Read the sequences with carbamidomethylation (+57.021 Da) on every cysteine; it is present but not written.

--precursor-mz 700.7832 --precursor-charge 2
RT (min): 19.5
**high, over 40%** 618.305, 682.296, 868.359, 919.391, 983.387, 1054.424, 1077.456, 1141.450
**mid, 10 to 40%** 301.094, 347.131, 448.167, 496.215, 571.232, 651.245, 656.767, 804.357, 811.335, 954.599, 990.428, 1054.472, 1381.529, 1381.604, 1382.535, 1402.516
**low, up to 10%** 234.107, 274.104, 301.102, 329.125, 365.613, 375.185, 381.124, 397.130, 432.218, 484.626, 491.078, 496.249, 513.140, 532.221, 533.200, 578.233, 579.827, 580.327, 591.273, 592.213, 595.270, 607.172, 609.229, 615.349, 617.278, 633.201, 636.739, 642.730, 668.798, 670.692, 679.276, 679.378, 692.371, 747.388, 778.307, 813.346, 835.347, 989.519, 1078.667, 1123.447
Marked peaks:
mz,ion
496.22,y4
682.30,y5
811.34,y6
868.36,y7
983.39,y8
1054.42,y9
1141.45,y10
571.23,y10++
651.25,y11++
533.20,b5
432.22,y4-CH4SO
804.36,y7-CH4SO
919.39,y8-CH4SO
990.43,y9-CH4SO
1077.46,y10-CH4SO
1123.45,y10-H2O
642.73,y11-NH3++
329.13,b3-H2O
274.10,internal SAD
Ranked matches:
#1 VCSADGEWSSM(+15.99)R (99%)
PTMs: oxidation on M11; Share of listed intensity explained: 61%; Measured neutral mass: 1399.552 Da

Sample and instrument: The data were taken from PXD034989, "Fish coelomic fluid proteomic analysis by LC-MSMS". enzyme=trypsin. Data acquired on timsTOF Pro.